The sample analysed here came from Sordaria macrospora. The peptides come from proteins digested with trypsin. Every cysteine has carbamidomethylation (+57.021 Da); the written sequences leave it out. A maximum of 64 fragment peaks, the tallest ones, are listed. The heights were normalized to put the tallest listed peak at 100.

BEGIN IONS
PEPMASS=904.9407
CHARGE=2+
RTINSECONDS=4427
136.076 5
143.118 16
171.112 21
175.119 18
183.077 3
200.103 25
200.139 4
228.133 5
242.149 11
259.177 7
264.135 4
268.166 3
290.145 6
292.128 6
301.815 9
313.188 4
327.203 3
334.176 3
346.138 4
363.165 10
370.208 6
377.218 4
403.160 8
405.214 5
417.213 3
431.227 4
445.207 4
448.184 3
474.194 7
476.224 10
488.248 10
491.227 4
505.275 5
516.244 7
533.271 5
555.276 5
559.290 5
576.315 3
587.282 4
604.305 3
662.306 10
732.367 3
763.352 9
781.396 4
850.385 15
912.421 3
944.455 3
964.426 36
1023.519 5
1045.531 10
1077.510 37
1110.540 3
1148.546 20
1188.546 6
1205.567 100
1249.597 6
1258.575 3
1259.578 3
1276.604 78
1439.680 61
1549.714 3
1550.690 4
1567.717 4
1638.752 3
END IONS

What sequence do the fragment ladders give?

For the precursor at m/z 904.9407 in charge state 2+, the neutral mass is 1807.867 Da.

y ions read from the C-terminal end; the starting point is water plus a proton (19.018):
y1 175.119: +156.101 = R
y2 290.145: +115.026 = D
y3 476.224: +186.079 = W
y4 662.306: +186.082 = W
y5 763.352: +101.046 = T
y6 850.385: +87.033 = S
y7 964.426: +114.041 = N
y8 1077.510: +113.084 = L/I
y9 1148.546: +71.036 = A
y10 1205.567: +57.021 = G
y11 1276.604: +71.037 = A
y12 1439.680: +163.076 = Y
Delta mass, final y ion to intact peptide (MH+): 369.19 = an unresolved gap

b ions in order from the N-terminus, measured from a proton (1.007):
b2 171.112: +170.105 = a gap (could be A + V, or G + L/I, in either order)
b3 242.149: +71.037 = A
b4 370.208: +128.059 = Q
b5 533.271: +163.063 = Y
b6 604.305: +71.034 = A
b 732.367: +128.062 = a gap (could be Q, or A + G, in either order)

These singly charged ions give only part of the sequence: (170.105 Da)AQYAGALNSTWWDR. I and L are not distinguished.

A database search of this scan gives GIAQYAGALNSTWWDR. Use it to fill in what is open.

GI accounts for the 170.105 gap (calc. 170.106).
Peptide mass: 1807.864 Da (calculated).

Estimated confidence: very high, 99%
Identified fragments:
mz,ion
136.076,Y immonium
143.118,a2
171.112,b2
175.119,y1
200.103,internal AQ
200.139,internal LN-28
228.133,internal LN
242.149,b3
264.135,internal QY-28
290.145,y2
292.128,internal QY
313.188,internal IAQ
363.165,internal AQY
370.208,b4
476.224,y3
505.275,a5
516.244,b5-17
533.271,b5
576.315,a6
587.282,b6-17
604.305,b6
662.306,y4
732.367,b8
763.352,y5
850.385,y6
964.426,y7
1077.510,y8
1148.546,y9
1188.546,y10-17
1205.567,y10
1259.578,y11-17
1276.604,y11
1439.680,y12
1549.714,y13-18
1550.690,y13-17
1567.717,y13
1638.752,y14